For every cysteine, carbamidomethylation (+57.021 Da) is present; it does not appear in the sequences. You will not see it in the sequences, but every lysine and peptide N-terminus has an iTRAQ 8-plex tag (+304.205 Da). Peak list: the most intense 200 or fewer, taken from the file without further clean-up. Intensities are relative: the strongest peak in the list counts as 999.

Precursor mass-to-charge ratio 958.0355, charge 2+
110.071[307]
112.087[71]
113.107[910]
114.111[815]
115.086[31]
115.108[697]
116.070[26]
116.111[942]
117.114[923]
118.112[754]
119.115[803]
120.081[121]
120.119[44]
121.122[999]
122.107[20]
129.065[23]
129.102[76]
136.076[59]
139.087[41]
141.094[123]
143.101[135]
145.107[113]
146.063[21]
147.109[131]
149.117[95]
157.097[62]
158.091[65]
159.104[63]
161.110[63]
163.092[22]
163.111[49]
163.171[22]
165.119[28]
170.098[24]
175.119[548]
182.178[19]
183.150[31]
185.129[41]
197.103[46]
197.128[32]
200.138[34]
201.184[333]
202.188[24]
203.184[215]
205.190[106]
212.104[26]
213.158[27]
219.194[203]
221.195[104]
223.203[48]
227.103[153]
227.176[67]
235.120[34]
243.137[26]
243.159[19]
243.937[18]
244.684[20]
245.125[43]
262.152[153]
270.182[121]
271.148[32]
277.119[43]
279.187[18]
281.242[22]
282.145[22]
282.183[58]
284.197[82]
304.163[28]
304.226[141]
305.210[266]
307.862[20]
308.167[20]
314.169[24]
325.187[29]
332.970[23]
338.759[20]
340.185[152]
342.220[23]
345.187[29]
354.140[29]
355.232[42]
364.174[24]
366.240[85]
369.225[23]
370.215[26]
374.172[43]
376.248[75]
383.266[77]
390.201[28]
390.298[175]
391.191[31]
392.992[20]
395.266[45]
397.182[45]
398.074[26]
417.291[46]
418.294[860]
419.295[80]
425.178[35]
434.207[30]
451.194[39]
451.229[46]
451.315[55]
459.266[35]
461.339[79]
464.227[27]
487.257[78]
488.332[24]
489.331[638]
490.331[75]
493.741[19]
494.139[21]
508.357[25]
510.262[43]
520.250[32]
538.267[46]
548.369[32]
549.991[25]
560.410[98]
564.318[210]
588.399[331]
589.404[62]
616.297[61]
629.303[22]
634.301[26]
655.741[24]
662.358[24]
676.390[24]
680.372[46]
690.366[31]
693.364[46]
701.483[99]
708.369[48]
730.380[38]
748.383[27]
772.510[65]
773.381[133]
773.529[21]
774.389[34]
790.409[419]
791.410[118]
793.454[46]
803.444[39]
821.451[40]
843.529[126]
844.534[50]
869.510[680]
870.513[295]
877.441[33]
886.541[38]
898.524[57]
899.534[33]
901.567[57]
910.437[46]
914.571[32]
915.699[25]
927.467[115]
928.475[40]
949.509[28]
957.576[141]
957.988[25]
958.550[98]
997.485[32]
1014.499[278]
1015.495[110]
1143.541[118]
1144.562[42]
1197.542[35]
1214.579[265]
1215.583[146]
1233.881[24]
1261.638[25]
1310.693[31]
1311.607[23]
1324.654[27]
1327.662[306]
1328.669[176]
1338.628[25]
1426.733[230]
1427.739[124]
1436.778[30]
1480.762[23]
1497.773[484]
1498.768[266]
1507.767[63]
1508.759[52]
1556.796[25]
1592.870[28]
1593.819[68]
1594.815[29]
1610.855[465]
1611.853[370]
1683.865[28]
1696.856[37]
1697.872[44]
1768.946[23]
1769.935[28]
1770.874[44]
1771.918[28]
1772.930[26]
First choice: LAVLAESHPELFER
Posterior probability: 0.99
PTMs: only the fixed ones
Formula: C80[13C]7H139N22[15N]O25
Share of listed intensity explained: 65%
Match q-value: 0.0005
Observed mass: 1914.056 Da
Labelled peaks: 110.071: imm(H) | 112.087: imm(R-NH3) | 113.107: tag reporter | 114.111: tag reporter | 115.108: tag reporter | 116.111: tag reporter | 117.114: tag reporter | 118.112: tag reporter | 119.115: tag reporter | 120.119: tag reporter | 121.122: tag reporter | 158.091: y1-NH3 | 175.119: y1 | 185.129: internal LA | 213.158: internal VL | 227.103: internal PE | 235.120: internal HP | 277.119: internal FE | 284.197: internal AVL | 304.163: y2 | 305.210: tag ion | 314.169: internal LAE | 340.185: internal PEL | 354.140: internal ESH | 355.232: internal AVLA | 390.201: internal ELF | 390.298: a1 | 418.294: b1 | 419.295: b1+i | 425.178: internal AESH | 434.207: y3-NH3 | 451.194: internal ESHP | 451.229: y3 | 461.339: a2 | 487.257: internal PELF | 489.331: b2 | 490.331: b2+i | 560.410: a3 | 564.318: y4 | 588.399: b3 | 589.404: b3+i | 616.297: internal PELFE | 693.364: y5 | 701.483: b4 | 773.381: y6-NH3 | 774.389: y6-NH3+i | 790.409: y6 | 791.410: y6+i | 901.567: b6 | 910.437: y7-NH3 | 927.467: y7 | 928.475: y7+i | 949.509: precursor-NH3(2+) | 997.485: y8-NH3 | 1014.499: y8 | 1015.495: y8+i | 1143.541: y9 | 1197.542: y10-NH3 | 1214.579: y10 | 1215.583: y10+i | 1327.662: y11 | 1328.669: y11+i | 1426.733: y12 | 1427.739: y12+i | 1497.773: y13 | 1498.768: y13+i

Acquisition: Species of origin: Phaeodactylum tricornutum. Sample conditions: material: cells. Proteins were digested with trypsin. What were the spectra measured on? LTQ Orbitrap Velos.